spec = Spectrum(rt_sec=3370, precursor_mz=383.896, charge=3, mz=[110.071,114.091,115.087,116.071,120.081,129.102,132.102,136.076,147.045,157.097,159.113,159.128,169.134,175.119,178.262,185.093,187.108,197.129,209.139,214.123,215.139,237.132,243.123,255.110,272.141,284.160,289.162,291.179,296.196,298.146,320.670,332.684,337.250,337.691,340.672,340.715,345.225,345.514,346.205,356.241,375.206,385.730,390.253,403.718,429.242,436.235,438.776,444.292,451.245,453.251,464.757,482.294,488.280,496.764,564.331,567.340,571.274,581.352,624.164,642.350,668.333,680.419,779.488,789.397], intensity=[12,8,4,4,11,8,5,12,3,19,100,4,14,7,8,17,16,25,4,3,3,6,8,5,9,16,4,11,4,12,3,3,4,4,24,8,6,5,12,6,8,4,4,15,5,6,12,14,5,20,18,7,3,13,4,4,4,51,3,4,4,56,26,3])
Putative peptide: SVSPVVHVRGL
Estimated probability: 99%
Chemical formula: C51H88N16O14
Calculated mass: 1148.6666 Da
Explained intensity: 60%
Cleavages seen: 8 of 10
Species: Homo sapiens
Stretches of unproven order: S1-V2, R9-G10
Labelled peaks:
- a2, 159.11
- y6, 680.42
- y5, 581.35
- y7, 779.49
- int. PV, 197.13
- int. SP-CO, 157.10
- int. SP, 185.09
- b2, 187.11
- int. VSP, 284.16
- y4, 444.29
- int. PV-CO, 169.13
- y8++, 438.78
- H immonium, 110.07
- y5++, 291.18
- y6++, 340.72
- y1-H2O, 114.09
- y9++, 482.29
- y3, 345.23
- y1, 132.10
- y7++, 390.25
- int. PVV, 296.20
- y5-NH3, 564.33

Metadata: Sample species: Homo sapiens. No protease was used to prepare these peptides. The method of fragmentation was HCD.